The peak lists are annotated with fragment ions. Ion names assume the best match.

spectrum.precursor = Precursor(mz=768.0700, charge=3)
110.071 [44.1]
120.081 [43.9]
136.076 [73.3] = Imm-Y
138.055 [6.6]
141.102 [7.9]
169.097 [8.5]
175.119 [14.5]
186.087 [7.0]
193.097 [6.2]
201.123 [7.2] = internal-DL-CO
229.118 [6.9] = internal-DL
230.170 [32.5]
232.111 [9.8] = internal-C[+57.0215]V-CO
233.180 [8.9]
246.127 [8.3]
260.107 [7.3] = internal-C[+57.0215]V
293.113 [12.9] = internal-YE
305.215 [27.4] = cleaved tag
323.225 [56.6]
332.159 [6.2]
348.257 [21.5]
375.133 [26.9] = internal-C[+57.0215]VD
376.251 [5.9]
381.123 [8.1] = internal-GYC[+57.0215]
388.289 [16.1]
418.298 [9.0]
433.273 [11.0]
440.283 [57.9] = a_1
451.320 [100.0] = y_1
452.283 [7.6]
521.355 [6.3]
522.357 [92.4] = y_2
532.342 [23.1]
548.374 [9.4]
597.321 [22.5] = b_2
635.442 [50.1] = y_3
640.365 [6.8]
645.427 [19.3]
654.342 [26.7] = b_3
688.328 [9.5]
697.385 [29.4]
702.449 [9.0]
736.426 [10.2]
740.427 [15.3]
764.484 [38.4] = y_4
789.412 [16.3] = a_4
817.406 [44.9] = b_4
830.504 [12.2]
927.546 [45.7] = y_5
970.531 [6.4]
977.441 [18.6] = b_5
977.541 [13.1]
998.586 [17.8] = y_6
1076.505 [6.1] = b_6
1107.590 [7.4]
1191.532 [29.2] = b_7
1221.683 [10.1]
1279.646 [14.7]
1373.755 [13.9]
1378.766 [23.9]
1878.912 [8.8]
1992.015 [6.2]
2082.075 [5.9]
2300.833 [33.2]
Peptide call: [+304.2071]-YEGYC[+57.0215]VDLAYEIAK[+304.2071], probability 99%
PTMs: a TMTpro tag on the N-terminus, carbamidomethylation on C5 and a TMTpro tag on K14 | Molecular formula: C93[13C]14H162N18[15N]4O31S | Monoisotopic mass: 2301.1848 Da | Error: +1.5 ppm | Backbone bonds with an ion: 12 of 13 | Taxon: Rattus norvegicus

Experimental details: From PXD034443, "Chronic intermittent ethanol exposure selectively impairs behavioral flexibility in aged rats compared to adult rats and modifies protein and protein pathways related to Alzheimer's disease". The sample is from Rattus norvegicus. Experimental condition: material: hippocampus; time: young adult (8 weeks old at start); tmt mix: ethanol gavage and water gavage rats; fraction: 24. Protein digestion was performed with trypsin. Analysis was carried out on Q Exactive HF.